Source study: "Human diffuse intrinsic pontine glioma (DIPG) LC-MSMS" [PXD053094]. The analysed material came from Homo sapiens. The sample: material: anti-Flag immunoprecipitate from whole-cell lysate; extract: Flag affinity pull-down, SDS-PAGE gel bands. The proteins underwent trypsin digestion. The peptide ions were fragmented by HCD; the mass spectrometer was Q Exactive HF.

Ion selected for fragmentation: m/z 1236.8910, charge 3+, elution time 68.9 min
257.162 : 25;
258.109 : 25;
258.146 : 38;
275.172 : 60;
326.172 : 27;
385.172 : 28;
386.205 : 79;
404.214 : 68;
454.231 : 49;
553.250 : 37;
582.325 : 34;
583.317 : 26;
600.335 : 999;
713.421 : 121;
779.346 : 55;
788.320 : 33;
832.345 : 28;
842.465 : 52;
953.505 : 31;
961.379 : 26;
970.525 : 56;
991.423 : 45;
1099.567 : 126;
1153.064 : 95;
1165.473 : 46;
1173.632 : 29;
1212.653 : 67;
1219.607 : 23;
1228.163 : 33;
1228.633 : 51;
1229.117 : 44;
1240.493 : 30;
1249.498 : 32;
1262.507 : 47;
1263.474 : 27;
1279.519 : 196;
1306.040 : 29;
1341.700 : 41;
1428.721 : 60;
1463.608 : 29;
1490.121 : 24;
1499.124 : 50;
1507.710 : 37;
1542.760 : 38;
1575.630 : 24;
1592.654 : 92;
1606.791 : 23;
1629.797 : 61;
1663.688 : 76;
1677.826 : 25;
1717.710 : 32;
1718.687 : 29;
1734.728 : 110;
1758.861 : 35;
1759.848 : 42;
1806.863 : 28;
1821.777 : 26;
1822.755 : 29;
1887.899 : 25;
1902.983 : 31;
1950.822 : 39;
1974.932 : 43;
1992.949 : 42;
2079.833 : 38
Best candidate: NGFPHPEPDC[+71.0371]NPSEAASEESNSEIEQEIPVEQK (fairly high)
Chemical formula: C155H234N42O62S | Calculated mass: 3707.6169 Da | Mass error: +9.2 ppm | Matched intensity: 82% | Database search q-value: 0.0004 | Organism: Homo sapiens | Measured neutral mass: 3707.651 Da | Order taken from the database: N1-H5, P6-E7, P8-D9, P12-S13, P29-V30, Q32-K33
Identified fragments: 257.162 -> y2-H2O+, 258.109 -> internal-EQ, 258.146 -> y2-NH3+, 275.172 -> y2+, 326.172 -> internal-PVE, 385.172 -> internal-PSEA, 386.205 -> y3-H2O+, 404.214 -> y3+, 454.231 -> internal-PVEQ, 553.250 -> b5+, 582.325 -> y5-H2O+, 583.317 -> y5-NH3+, 600.335 -> y5+, 713.421 -> y6+, 779.346 -> b7+, 788.320 -> b14-NH3++, 832.345 -> b15++, 842.465 -> y7+, 953.505 -> y8-NH3+, 970.525 -> y8+, 991.423 -> b9+, 1099.567 -> y9+, 1165.473 -> b10+, 1212.653 -> y10+, 1240.493 -> b23-NH3++, 1262.507 -> b11-NH3+, 1279.519 -> b11+, 1341.700 -> y11+, 1428.721 -> y12+, 1463.608 -> b13+, 1490.121 -> b27-NH3++, 1542.760 -> y13+, 1575.630 -> b14-NH3+, 1592.654 -> b14+, 1629.797 -> y14+, 1663.688 -> b15+, 1717.710 -> b31++, 1734.728 -> b16+, 1758.861 -> y15+, 1821.777 -> b17+, 1887.899 -> y16+, 1950.822 -> b18+, 1974.932 -> y17+, 2079.833 -> b19+